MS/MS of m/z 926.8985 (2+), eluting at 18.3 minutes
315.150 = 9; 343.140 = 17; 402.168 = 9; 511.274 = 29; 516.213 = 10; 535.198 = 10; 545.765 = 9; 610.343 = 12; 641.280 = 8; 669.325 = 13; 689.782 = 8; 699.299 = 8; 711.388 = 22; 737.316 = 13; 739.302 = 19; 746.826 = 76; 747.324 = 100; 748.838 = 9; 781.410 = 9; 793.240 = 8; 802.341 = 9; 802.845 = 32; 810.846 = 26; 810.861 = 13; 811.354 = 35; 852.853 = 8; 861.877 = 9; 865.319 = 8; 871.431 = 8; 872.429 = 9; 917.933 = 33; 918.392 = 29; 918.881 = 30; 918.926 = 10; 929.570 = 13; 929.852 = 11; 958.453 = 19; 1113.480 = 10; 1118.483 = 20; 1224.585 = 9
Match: MTQPNYC(+57.02)SC(+57.02)TVHQAR [secure, 99%]
PTMs: carbamidomethylation on C7 and carbamidomethylation on C9
Molecular formula: C74H117N25O25S3
Matched intensity: 50%
Bonds covered: 8 of 14
Assigned peaks:
| m/z | ion |
|---|---|
| 747.324 | y12^2 M+1 |
| 746.826 | y12^2 |
| 918.392 | p-NH3^2 |
| 511.274 | y4 |
| 711.388 | y6 |
| 1118.483 | y9 |
| 958.453 | y8 |
| 343.140 | b3-H2O |
| 810.861 | y13^2 |
| 610.343 | y5 |
| 535.198 | internal-PNYC(+57.02) |
| 802.341 | y13-NH3^2 |
| 689.782 | y11-NH3^2 |
| 641.280 | y10^2 |

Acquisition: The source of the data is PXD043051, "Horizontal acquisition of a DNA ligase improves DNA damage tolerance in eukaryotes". Taxonomy: Adineta vaga. The sample: material: whole animal soluble protein extract. Digestion of the proteins employed trypsin. MS instrument: timsTOF Pro.